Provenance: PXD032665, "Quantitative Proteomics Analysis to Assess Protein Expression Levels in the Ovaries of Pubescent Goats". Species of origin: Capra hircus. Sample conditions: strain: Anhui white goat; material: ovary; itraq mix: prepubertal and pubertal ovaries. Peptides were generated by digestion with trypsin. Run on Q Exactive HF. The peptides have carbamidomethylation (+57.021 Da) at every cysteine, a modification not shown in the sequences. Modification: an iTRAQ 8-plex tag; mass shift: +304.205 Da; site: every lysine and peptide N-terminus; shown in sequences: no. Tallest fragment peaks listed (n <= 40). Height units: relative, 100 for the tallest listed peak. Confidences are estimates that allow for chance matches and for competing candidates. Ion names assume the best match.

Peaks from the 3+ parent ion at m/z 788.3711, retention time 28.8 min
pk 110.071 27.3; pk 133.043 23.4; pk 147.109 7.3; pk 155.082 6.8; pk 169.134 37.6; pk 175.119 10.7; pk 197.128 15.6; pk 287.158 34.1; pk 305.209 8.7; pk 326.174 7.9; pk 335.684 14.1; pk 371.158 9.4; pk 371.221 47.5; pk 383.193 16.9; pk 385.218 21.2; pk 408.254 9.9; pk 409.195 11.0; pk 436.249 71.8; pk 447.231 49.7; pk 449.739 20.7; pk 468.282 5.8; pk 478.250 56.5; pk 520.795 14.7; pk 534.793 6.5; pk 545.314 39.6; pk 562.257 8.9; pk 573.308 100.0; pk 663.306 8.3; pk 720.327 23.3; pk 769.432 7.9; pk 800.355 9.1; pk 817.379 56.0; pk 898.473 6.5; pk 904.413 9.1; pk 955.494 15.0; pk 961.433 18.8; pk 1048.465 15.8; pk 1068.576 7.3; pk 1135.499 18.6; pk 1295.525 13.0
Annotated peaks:
ion	m/z
y1 +R	175.119
y4 +SQG	447.231
y5 +D	562.257
y6 +T	663.306
y7 +G	720.327
y8 +P	817.379
y8(2+)	409.195
y9 +S	904.413
y10 +G	961.433
y11 +S	1048.465
y12 +S	1135.499
y13 +C	1295.525
b1 +M	436.249
b2 +H	573.308
b2(2+)	287.158
b3(2+) +P	335.684
b4 +V	769.432
b4(2+)	385.218
b5 +E	898.473
b5(2+)	449.739
b6 +G	955.494
b6(2+)	478.250
b7 +I	1068.576
b7(2+)	534.793
y8-17	800.355
a1	408.254
a2	545.314
int(PG)	155.082
int(PV-28)	169.134
int(PV)	197.128
int(PGTD)	371.158
int(PVEG)	383.193
immonium H	110.071
immonium C(cam)	133.043
Sequence: MHPVEGICSSGSPGTDSQGR
ID confidence: confident, 99%
Competing matches: none
Modifications: only the fixed ones; Elemental formula: C88[13C]7H155N30[15N]O35S2; Precursor error: -1.4 ppm; Share of listed intensity explained: 90%; Cleavages seen: 17 of 19; Order not fixed by the main ion series: S17-G19